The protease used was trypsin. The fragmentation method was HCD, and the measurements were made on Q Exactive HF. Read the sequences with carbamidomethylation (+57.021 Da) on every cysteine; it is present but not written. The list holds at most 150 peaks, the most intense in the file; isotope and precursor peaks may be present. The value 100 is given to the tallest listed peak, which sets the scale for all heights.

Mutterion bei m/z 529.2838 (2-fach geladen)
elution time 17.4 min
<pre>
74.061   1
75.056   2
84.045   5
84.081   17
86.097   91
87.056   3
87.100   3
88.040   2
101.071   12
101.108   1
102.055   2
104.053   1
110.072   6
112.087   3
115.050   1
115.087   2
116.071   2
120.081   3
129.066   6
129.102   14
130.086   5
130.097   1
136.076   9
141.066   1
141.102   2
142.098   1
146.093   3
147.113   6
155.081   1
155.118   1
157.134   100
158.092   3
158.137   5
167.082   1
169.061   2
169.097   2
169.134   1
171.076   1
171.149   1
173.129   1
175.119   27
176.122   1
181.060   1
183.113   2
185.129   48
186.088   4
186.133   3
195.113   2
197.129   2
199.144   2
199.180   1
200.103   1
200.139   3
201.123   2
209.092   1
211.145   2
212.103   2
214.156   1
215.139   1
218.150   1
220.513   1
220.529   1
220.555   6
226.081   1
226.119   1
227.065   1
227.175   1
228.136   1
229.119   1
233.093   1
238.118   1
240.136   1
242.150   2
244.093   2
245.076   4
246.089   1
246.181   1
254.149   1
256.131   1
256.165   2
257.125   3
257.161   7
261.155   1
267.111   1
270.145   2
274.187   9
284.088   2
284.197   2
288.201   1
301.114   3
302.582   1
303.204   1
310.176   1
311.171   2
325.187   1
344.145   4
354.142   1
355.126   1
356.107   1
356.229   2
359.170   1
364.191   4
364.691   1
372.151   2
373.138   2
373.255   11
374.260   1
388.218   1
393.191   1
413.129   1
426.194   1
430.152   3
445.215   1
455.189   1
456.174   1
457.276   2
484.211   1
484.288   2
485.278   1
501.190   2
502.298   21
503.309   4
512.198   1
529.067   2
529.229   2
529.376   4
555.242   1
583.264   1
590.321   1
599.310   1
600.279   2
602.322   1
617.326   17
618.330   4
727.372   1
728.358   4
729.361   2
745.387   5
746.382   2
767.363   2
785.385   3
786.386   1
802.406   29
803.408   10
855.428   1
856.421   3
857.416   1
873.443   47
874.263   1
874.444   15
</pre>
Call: ALAGQDEVVR
Confidence: 99%
Runners-up: nothing close
Calculated mass: 1056.5564 Da
Precursor error: -3.1 ppm
Explained intensity: 75%
Precursor neutral mass: 1056.553 Da
Termini: one end was not made by the enzyme
Order not fixed by the main ion series: A1-L2
Peak annotations:
immonium E-H2O 84.045
immonium L/I 86.097
immonium L/I 13C 87.100
immonium D 88.040
immonium Q 101.071
immonium E 102.055
immonium R-NH3 112.087
internal AG 129.066
a2 157.134
y1-NH3 158.092
a2 13C 158.137
internal VV-CO 171.149
y1 175.119
y1 13C 176.122
b2 185.129
internal GQ 186.088
b2 13C 186.133
internal VV 199.144
internal EV-CO 201.123
internal DE-H2O 227.065
internal EV 229.119
internal LAG 242.150
internal QD 244.093
internal DE 245.076
b3 256.165
internal AGQ 257.125
y2-NH3 257.161
y2 274.187
internal GQD 301.114
internal DEV 344.145
internal QDE-H2O 355.126
y3-NH3 356.229
y6-H2O++ 364.191
y6-H2O++ 13C 364.691
internal AGQD 372.151
internal QDE 373.138
y3 373.255
y3 13C 374.260
y7-NH3++ 393.191
y4-H2O 484.288
y4 502.298
y5-H2O 599.310
y5 617.326
y5 13C 618.330
y6-H2O 727.372
y6-NH3 728.358
y6-NH3 13C 729.361
y6 745.387
b8-NH3 767.363
y7-NH3 785.385
y7-NH3 13C 786.386
y7 802.406
y7 13C 803.408
y8-H2O 855.428
y8-NH3 856.421
y8 873.443
y8 13C 874.444